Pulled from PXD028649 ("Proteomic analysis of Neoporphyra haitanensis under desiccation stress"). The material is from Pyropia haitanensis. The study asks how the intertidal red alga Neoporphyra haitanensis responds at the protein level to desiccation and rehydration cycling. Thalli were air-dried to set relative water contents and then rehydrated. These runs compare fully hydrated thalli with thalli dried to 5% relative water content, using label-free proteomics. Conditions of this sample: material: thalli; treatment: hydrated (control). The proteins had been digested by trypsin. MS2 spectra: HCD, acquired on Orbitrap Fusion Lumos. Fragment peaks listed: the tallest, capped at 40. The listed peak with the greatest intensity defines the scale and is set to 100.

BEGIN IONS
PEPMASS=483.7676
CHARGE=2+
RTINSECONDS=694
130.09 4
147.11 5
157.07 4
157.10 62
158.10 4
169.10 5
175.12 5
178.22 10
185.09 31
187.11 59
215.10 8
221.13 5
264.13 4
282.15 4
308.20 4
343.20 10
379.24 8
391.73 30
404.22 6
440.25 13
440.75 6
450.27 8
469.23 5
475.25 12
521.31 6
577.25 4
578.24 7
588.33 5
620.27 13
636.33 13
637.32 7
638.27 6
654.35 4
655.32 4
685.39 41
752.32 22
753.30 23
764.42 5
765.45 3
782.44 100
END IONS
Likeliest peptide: SPPPIAAADK (99%)
PTMs: none | Monoisotopic mass: 965.5182 Da | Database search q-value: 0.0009 | Protein: Uncharacterized protein (I4F81_000294, A0ACC3BIS3) | Residues the ladder does not order: A7-D9
Peak assignments:
130.09  y1-NH3
147.11  y1
157.10  a2
158.10  a2 13C
185.09  b2
264.13  b3-H2O
282.15  b3
308.20  PPI internal
343.20  y7^2
379.24  PPIA internal
391.73  y8^2
404.22  y4
440.25  y9^2
450.27  PPIAA internal
475.25  y5
521.31  PPIAAA internal
588.33  y6
685.39  y7
782.44  y8